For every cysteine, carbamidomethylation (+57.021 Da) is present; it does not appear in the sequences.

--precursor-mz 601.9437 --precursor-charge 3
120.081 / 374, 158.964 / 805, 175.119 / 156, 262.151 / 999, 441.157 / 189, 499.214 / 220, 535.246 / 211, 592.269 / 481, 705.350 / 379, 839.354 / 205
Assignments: [(175.119, "y1"), (262.151, "y2"), (535.246, "y5"), (592.269, "y6"), (705.350, "y7"), (499.214, "b5"), (839.354, "b9")]
Candidate sequences:
1. DPTGQPGGELM[Oxidation]LGGTDSR - probable, 90%
PTMs: oxidation on M11; Chemical formula: C72H118N22O30S; Precursor error: -0.7 ppm; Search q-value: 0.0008; Protein match: Cathepsin D (Ctsd, P24268); Protein's organism: Rattus norvegicus; Observed mass: 1802.809 Da

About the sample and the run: The sample was obtained from Rattus norvegicus. Recorded for this sample: method: nanoLC-MS/MS, data-dependent acquisition, label-free. The peptides result from digestion with trypsin.